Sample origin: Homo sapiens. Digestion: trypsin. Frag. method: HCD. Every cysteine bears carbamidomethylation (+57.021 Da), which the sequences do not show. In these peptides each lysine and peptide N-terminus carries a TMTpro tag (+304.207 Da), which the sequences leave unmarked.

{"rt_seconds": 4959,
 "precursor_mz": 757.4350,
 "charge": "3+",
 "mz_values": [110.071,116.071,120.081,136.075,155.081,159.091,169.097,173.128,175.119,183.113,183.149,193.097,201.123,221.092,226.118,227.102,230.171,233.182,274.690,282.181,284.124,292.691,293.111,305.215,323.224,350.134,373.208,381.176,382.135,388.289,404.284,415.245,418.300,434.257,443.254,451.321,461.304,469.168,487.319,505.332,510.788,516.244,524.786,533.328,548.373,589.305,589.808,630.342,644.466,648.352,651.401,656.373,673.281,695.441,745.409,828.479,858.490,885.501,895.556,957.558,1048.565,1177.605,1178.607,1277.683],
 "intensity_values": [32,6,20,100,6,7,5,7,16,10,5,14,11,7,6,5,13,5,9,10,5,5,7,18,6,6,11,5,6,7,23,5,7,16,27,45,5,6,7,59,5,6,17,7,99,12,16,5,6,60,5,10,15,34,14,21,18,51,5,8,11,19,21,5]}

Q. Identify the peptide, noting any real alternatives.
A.
* VTPPEGYEVVTVFPK (very high, 99%)

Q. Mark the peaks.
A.
| m/z | ion |
|---|---|
| 451.321 | y1 |
| 548.373 | y2 |
| 274.690 | y2^2 |
| 695.441 | y3 |
| 895.556 | y5 |
| 404.284 | b1 |
| 505.332 | b2 |
| 828.479 | b5 |
| 885.501 | b6 |
| 1048.565 | b7 |
| 1177.605 | b8 |
| 487.319 | b2-H2O |
| 173.128 | int(VT-CO) |
| 183.113 | int(VT-H2O) |
| 193.097 | int(GY-CO) |
| 201.123 | int(VT) |
| 221.092 | int(GY) |
| 227.102 | int(PE) |
| 284.124 | int(PEG) |
| 293.111 | int(YE) |
| 350.134 | int(EGY) |
| 381.176 | int(PPEG) |
| 673.281 | int(PPEGYE) |
| 120.081 | F immonium |
| 136.075 | Y immonium |
| 305.215 | intact tag |
| 1178.607 | b8 M+1 |

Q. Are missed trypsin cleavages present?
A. No missed cleavages.

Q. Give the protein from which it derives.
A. PDZ and LIM domain protein 1 (PDLIM1, O00151), residues 315 to 329.

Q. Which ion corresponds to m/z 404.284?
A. Ion: b1. m/z: 404.284. Corresponds to the first residue (V), charge 1+.